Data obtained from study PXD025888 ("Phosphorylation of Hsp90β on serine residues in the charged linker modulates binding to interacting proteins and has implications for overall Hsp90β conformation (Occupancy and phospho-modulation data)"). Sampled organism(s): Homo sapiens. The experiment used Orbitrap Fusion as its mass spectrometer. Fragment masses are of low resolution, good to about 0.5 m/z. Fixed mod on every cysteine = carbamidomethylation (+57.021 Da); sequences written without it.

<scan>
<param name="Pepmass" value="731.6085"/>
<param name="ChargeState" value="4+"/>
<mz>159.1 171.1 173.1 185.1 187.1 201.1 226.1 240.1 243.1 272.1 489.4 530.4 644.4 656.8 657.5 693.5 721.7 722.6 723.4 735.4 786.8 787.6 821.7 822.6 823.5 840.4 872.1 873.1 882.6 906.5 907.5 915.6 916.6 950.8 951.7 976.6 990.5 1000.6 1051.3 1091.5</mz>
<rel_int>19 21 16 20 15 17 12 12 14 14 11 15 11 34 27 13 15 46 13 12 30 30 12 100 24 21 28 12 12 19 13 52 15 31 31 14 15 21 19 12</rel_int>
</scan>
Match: VALSECYTVASVAEMPQNYR(+10)PHPQR(+10)
Estimated confidence: 99%
Competing matches: n/a
Modified residues: a heavy SILAC label on R20 and a heavy SILAC label on R25
Chemical formula: C113[13C]12H195N29[15N]8O39S2
Calculated mass: 2922.4020 Da
Matched intensity: 50%
Protein: E3 ubiquitin/ISG15 ligase TRIM25 (TRIM25, Q14258)
Protein's organism: Homo sapiens
Neutral mass: 2922.405 Da
Matched peaks:
171.1	b2
185.1	y1
644.4	y5
656.8	y10(2+)
722.6	y11(2+)
786.8	y12(2+)
822.6	y13(2+)
872.1	y14(2+)
906.5	y15-H2O(2+) or b8-H2O
915.6	y15(2+)
950.8	y16(2+)
1000.6	y17(2+)
1051.3	y18(2+)